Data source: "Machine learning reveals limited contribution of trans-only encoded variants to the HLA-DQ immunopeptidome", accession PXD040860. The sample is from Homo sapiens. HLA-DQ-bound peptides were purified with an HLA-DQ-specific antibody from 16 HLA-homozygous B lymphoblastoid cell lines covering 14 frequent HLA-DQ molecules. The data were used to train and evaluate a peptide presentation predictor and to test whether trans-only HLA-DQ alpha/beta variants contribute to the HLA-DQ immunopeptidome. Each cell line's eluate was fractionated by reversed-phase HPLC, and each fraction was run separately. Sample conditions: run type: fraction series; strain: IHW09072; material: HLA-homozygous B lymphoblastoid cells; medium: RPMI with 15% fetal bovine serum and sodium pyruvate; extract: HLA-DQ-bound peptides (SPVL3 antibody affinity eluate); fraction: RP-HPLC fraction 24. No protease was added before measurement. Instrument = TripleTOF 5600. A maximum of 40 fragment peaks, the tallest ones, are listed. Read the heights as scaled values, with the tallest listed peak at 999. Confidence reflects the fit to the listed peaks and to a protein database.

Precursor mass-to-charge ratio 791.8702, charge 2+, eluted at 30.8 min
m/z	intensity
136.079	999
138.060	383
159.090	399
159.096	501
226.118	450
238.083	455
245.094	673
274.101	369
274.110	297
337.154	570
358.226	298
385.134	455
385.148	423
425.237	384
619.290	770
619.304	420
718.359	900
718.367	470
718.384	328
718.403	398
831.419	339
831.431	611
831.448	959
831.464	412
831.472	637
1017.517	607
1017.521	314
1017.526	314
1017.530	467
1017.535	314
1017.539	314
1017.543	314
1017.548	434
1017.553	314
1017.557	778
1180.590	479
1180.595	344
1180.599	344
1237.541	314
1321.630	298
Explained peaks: 159.090: Imm-W; 274.101: b3; 385.134: b4-H2O; 619.290: y5; 718.367: y6; 831.448: y7; 1017.526: y8; 1180.590: y9; 1321.630: b11
Suggested sequence: DGTEYWIVRNSWG
ID confidence: 0.99
Formula: C72H99N19O22; Precursor error: +2.9 ppm; Bonds covered: 7 of 12; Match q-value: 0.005; Precursor neutral mass: 1581.726 Da; Stretches of unproven order: D1-T3, R9-S11, W12-G13